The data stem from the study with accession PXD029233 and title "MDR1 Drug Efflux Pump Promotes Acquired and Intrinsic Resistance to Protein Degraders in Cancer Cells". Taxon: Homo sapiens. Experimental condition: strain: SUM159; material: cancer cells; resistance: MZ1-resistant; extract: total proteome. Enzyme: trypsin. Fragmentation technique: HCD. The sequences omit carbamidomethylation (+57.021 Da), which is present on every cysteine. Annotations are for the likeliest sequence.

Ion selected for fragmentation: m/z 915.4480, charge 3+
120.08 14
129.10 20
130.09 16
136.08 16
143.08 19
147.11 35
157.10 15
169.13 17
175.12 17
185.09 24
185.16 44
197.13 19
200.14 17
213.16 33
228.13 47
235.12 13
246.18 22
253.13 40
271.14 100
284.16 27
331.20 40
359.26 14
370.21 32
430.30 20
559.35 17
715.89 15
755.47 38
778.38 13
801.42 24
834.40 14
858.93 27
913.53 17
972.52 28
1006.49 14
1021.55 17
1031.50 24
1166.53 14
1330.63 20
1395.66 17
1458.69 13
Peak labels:
120.08 → immonium F
169.13 → a2
175.12 → y1
197.13 → b2
778.38 → y7
1330.63 → y13-NH3
Best hit: VPATALCVFDAHDGEVNAVQFSPGSR (60%)
Observed mass: 2743.322 Da